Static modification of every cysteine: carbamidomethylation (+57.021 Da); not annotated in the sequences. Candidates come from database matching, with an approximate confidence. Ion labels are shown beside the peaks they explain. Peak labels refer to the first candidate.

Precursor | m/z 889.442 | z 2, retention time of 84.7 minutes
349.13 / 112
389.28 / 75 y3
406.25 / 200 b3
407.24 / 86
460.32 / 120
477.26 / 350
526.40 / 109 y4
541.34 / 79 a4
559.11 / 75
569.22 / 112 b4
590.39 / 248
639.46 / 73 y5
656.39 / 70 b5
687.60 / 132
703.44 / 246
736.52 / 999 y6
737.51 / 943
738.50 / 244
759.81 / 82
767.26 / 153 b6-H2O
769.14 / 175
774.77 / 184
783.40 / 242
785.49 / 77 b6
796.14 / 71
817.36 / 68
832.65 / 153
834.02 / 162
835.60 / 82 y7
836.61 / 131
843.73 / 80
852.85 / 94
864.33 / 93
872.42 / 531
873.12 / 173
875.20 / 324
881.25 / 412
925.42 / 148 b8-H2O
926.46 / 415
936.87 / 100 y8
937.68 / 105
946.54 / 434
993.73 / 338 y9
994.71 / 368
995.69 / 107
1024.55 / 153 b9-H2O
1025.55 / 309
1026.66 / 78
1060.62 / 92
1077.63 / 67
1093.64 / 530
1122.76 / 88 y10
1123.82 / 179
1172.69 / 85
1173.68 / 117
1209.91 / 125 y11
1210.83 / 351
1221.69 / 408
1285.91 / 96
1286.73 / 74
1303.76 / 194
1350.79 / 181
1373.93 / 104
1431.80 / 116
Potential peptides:
1. [Delta:H(2)C(2)]-SEYYSEGTVPLHTLR | 0.75
2. something unlisted | 0.25

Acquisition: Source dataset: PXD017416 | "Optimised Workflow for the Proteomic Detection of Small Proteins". Source organism: Bacillus subtilis subsp. subtilis str. 168. Sample conditions: strain: 168 trp+; material: cells; extract: trypsin digest; method: LTQ Orbitrap Elite, CID. The sample was digested using trypsin. MS/MS fragmentation: CID. Fragment tolerance: 0.5 m/z.